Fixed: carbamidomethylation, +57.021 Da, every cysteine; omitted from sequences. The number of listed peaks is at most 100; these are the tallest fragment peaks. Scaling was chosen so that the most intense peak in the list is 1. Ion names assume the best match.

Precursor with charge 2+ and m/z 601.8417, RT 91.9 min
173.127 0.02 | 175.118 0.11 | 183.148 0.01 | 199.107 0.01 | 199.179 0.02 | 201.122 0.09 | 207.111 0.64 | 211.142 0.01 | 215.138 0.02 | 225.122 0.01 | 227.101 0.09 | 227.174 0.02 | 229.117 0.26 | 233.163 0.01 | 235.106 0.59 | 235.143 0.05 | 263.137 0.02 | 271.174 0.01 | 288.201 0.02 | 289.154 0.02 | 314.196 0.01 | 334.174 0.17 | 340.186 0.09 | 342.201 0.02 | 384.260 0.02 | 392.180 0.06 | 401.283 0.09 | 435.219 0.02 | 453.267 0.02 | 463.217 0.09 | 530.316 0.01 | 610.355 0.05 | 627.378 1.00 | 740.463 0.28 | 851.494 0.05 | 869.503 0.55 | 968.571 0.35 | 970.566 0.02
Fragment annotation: -
Candidate peptides: none found

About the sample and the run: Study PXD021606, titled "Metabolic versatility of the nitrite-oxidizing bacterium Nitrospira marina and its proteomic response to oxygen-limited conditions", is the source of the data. This sample is of Nitrospira marina Nb-295 origin. Sample conditions: strain: Nb-295; material: cells. Proteolysis was carried out with trypsin. Measurements were performed with Q Exactive as the instrument.